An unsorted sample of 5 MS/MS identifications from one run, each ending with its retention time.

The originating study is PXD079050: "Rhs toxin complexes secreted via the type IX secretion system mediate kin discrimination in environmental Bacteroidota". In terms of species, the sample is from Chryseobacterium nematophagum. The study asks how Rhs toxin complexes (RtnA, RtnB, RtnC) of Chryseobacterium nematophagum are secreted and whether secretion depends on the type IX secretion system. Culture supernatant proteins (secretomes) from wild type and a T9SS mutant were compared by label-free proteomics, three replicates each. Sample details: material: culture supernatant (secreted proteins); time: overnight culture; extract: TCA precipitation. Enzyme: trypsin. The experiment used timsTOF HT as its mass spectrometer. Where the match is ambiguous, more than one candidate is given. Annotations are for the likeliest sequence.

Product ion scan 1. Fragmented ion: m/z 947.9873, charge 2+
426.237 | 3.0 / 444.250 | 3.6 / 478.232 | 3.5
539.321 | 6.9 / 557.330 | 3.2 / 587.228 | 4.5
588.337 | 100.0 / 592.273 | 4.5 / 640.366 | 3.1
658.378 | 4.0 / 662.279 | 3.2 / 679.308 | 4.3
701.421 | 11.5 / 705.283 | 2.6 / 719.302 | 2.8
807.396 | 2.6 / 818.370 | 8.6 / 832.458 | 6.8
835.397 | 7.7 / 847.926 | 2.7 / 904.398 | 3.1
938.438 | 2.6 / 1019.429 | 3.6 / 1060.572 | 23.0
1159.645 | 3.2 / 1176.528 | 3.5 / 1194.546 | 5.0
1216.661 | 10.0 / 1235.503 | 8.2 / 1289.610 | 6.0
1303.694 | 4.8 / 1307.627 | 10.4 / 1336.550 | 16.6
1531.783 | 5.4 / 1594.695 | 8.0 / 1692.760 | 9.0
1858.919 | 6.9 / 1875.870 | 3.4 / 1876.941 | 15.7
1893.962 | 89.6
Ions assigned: {"y6": 588.337, "y7": 701.421, "y8": 832.458, "y10": 1060.572, "y11": 1159.645, "y12": 1216.661, "y13": 1303.694, "y15": 1531.783, "y16^2": 847.926, "b4": 478.232, "b5": 592.273, "b6": 679.308, "b8": 835.397, "b11": 1194.546, "b12": 1307.627, "b6-17": 662.279, "b7-17": 719.302, "b8-17": 818.370, "b11-18": 1176.528, "b12-18": 1289.610, "a8": 807.396}
Best hit: ISYNNSGVLDMIPGSTVK
Confidence: almost certain, 99%
Eluted at 48.2 min

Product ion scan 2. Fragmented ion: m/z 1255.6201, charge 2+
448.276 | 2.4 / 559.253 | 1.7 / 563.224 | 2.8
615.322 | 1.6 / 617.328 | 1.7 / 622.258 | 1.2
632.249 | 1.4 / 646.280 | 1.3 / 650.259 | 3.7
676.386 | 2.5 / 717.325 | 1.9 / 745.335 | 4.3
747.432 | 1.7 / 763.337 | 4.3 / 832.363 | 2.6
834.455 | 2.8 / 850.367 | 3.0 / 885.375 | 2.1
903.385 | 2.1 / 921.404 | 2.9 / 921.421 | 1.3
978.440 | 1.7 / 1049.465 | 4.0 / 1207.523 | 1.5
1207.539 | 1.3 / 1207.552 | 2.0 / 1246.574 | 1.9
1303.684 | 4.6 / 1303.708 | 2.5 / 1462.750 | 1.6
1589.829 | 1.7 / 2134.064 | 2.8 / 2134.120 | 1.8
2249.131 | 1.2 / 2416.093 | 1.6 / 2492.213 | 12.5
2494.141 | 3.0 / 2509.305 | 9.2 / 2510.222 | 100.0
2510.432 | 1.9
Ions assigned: {"y4": 448.276, "y6": 676.386, "y7": 747.432, "y8": 834.455, "y12": 1303.684, "y16": 1589.829, "y21": 2134.064, "y22": 2249.131, "b4": 563.224, "b5": 650.259, "b6": 763.337, "b7": 850.367, "b8": 921.404, "b9": 978.440, "b10": 1049.465, "b12": 1207.539, "b5-18": 632.249, "b6-18": 745.335, "b7-18": 832.363, "b8-18": 903.385, "a5": 622.258, "p": 2510.222}
Best hit: FNDWSISAGAGTPLMQSADLTSIK
Confidence: almost certain, 99%
Eluted at 55.5 min

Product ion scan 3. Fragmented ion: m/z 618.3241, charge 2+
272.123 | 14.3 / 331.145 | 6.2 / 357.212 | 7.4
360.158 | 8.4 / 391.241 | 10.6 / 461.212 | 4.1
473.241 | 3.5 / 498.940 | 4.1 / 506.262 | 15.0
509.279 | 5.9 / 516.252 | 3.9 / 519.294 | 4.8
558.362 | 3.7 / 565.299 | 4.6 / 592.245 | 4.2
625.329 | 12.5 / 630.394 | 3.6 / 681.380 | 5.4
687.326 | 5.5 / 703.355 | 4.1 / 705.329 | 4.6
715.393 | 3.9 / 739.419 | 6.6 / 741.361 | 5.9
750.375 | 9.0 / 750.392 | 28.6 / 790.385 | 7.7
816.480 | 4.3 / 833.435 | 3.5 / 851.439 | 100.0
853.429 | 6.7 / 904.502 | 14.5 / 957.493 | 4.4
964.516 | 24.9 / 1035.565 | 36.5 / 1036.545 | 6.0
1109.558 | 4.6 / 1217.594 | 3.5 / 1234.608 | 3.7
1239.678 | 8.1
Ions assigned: {"y3": 391.241, "y4": 506.262, "y6": 750.392, "y7": 851.439, "y8": 964.516, "y9": 1035.565, "b3": 272.123, "y7-18": 833.435, "y9-18^2": 509.279, "internal-MLD": 360.158, "internal-TMLD": 461.212, "internal-LDML": 473.241}
Best hit: AEAITMLDMLK
Confidence: almost certain, 99%
Eluted at 53.4 min

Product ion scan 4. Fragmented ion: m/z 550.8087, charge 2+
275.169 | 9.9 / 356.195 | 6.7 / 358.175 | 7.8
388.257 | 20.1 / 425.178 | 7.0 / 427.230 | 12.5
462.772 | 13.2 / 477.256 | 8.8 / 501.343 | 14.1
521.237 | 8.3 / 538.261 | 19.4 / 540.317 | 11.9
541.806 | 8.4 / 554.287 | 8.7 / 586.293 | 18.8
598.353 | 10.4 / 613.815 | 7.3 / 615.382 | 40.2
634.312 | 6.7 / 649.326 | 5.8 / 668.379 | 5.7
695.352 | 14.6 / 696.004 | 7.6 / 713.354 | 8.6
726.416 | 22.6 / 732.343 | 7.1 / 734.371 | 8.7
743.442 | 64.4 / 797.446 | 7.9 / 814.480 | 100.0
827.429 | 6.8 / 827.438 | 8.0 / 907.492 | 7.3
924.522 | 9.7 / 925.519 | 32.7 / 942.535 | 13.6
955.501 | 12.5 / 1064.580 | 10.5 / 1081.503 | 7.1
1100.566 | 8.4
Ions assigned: {"y2": 275.169, "y3": 388.257, "y4": 501.343, "y5": 615.382, "y6": 743.442, "y7": 814.480, "y8": 942.535, "b4": 358.175, "b7": 713.354, "y5-17": 598.353, "y6-17": 726.416, "y7-17": 797.446, "y8-17": 925.519, "b7-18": 695.352, "p-18^2": 541.806, "internal-QNL": 356.195, "internal-AQNL": 427.230}
Best hit: GTQAQNLIQK
Confidence: almost certain, 99%
Eluted at 24.0 min

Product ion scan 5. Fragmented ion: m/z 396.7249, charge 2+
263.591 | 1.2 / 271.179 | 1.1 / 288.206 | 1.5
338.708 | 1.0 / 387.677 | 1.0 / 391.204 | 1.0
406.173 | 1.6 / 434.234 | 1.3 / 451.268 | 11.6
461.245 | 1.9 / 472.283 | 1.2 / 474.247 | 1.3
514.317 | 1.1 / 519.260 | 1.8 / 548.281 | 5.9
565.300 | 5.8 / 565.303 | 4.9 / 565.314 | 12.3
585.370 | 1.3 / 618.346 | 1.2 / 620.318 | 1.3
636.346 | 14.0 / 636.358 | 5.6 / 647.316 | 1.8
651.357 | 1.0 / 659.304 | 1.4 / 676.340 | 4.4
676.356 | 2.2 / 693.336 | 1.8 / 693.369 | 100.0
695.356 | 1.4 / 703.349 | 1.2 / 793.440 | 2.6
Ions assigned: {"y2": 288.206, "y3": 451.268, "y4": 565.314, "y5": 636.346, "y6": 693.369, "y2-17": 271.179, "y3-17": 434.234, "y4-17": 548.281, "y6-17": 676.340, "internal-GANY": 406.173}
Best hit: VGANYLR
Confidence: almost certain, 99%
Eluted at 24.0 min